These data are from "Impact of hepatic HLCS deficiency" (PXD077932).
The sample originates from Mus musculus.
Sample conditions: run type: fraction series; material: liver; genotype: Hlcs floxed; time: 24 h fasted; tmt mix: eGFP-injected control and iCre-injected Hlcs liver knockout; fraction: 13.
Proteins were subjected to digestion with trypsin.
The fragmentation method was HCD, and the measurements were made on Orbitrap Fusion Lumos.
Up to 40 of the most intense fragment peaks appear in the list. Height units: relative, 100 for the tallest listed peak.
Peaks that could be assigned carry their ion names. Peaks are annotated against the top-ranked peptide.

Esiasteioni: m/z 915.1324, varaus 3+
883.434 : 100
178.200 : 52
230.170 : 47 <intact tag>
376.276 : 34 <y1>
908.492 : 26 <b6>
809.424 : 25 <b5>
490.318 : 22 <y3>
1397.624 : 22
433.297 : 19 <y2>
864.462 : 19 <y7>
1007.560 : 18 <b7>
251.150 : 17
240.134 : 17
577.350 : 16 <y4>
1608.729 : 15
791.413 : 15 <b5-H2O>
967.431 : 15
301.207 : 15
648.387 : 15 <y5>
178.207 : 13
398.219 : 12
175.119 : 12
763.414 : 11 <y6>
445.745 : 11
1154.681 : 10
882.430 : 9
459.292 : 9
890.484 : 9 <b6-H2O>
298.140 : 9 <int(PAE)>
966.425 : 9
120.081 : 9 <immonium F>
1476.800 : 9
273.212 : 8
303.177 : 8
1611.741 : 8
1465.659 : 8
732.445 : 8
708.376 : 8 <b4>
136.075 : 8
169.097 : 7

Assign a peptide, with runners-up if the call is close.
#1 [TMT6plex]-EFTTTVVSC[Carbamidomethyl]SPAELQTDASGGK[TMT6plex] | high, 99%